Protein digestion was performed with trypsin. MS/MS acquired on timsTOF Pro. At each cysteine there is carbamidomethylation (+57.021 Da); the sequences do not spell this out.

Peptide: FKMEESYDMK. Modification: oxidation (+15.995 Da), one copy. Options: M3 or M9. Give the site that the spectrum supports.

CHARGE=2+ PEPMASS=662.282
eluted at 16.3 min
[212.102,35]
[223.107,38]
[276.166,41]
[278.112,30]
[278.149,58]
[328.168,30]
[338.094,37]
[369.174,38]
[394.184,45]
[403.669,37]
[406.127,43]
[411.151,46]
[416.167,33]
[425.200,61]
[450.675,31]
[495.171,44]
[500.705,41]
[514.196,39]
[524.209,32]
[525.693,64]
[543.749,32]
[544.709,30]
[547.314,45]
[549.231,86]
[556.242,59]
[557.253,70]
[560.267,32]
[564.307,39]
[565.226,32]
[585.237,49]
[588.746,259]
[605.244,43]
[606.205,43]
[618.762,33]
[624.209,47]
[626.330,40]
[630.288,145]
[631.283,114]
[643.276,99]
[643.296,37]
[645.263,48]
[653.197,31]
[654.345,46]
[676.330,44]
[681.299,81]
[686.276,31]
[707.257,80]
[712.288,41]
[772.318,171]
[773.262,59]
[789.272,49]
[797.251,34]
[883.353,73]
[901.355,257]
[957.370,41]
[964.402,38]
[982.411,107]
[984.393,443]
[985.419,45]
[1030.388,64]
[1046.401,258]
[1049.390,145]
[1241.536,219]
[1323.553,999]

Localized to M3: FKM[Oxidation]EESYDMK. Take y6 at 772.318, y7 at 901.355 and b8 at 1046.401: this evidence fits M3 and not M9.

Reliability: almost certain
Peaks accounted for:
278.149 → y2
556.242 → y4
643.276 → y5
772.318 → y6
901.355 → y7
588.746 → y9++
276.166 → b2
681.299 → b5
1046.401 → b8
883.353 → y7-H2O
984.393 → y8-CH4SO
1030.388 → y8-H2O
982.411 → b8-CH4SO
1323.553 → parent
406.127 → int. M[Oxidation]EE
495.171 → int. ESYD